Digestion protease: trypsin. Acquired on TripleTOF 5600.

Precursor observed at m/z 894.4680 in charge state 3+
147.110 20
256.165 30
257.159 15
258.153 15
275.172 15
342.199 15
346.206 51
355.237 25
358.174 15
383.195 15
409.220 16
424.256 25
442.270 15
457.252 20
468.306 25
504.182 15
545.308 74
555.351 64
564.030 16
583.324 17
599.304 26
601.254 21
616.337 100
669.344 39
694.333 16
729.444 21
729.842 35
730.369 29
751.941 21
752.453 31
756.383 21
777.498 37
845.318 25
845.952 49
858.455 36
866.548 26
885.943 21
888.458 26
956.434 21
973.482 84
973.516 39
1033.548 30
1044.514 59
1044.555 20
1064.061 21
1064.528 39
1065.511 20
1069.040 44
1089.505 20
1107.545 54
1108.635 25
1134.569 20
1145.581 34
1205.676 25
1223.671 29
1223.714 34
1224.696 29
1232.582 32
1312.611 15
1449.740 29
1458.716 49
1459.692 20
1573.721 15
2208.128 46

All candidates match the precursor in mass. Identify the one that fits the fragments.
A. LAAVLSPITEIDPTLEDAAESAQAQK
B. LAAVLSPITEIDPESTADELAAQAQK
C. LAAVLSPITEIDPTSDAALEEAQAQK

B fits best. Ion matches (b and y): 13 for A, 18 for B and 13 for C.

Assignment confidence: 0.99
Peaks accounted for: 147.11 is y_1+, 275.17 is y_2+, 346.21 is y_3+, 545.31 is y_5+, 616.34 is y_6+, 858.46 is y_8+, 973.48 is y_9+, 1044.51 is y_10+, 1145.58 is y_11+, 1458.72 is y_14+, 1573.72 is y_15+, 1107.55 is y_21++, 256.17 is b_3+, 355.24 is b_4+, 555.35 is b_6+, 866.55 is b_9+, 1223.67 is b_12+, 2208.13 is b_22+, 257.16 is y_2-H2O+, 599.30 is y_6-NH3+, 1205.68 is b_12-H2O+, 888.46 is prec-H2O+++, 669.34 is internal-PITEID